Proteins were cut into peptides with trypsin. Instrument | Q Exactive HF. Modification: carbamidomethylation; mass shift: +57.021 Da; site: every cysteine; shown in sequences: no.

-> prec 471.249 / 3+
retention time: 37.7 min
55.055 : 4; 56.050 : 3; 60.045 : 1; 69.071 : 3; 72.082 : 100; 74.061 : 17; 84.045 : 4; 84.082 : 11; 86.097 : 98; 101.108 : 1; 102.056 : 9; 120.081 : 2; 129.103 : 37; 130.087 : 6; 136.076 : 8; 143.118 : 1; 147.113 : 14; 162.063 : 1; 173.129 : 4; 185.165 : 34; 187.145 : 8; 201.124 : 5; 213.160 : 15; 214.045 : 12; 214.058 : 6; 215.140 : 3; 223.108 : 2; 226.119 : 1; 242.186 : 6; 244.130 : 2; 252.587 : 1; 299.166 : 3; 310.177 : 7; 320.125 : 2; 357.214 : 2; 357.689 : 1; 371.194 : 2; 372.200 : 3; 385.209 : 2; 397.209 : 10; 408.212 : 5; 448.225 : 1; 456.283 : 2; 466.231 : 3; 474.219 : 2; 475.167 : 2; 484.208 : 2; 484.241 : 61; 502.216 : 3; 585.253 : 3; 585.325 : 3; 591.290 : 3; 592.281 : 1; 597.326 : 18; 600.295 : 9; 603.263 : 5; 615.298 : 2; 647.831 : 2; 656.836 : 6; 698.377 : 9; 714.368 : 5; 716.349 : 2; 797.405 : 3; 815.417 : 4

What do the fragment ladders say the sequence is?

Precursor neutral mass is 1410.725 Da (m/z 471.249, charge state 3+).

y ladder (C-terminus first), start = water + proton (19.018):
y1 147.113: +128.095 = K
y2 310.177: +163.064 = Y
y3 397.209: +87.032 = S
y4 484.241: +87.032 = S
y5 597.326: +113.085 = L/I
y6 698.377: +101.051 = T
Subtracting the last y ion from MH+: 713.36 = a gap of unknown composition

Starting from a proton (1.007), the b series reads from the N-terminus:
b2 213.160: +212.153 = a gap that fits L/I + V (order open)
b4 456.283: +243.123 = a gap that fits D + K, or R + S (order open)
b5 585.325: +129.042 = E
b6 714.368: +129.043 = E
b7 815.417: +101.049 = T

That gives [gap 212.153][gap 243.123]EETLSSYK; these steps do not settle the rest. Read L as L or I.

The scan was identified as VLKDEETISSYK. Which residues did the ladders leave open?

212.153: VL, 212.152 by calculation
243.123: KD, 243.122 by calculation
Total: 1410.724 Da calculated, 1410.725 Da from the precursor.

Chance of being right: 99%
Assignments:
y1 147.113
y1^2+ 74.061
y2 310.177
y3 397.209
y4 484.241
y5 597.326
y5^2+ 299.166
y6 698.377
y10^2+ 600.295
y11^2+ 656.836
b2 213.160
b4 456.283
b5 585.325
b6 714.368
b6^2+ 357.689
b7 815.417
b7^2+ 408.212
y1-H2O 129.103
y1-NH3 130.087
y4-H2O 466.231
y10-H2O^2+ 591.290
y11-H2O^2+ 647.831
b7-H2O 797.405
a2 185.165
internal IS-CO 173.129
internal TI-CO 187.145
internal IS 201.124
internal TI 215.140
internal LK 242.186
internal KD 244.130
internal LKD 357.214
internal DEET 475.167
internal KDEE 502.216
S immonium 60.045
V immonium 72.082
E-H2O immonium 84.045
K-NH3 immonium 84.082
L/I immonium 86.097
K immonium 101.108
E immonium 102.056
Y immonium 136.076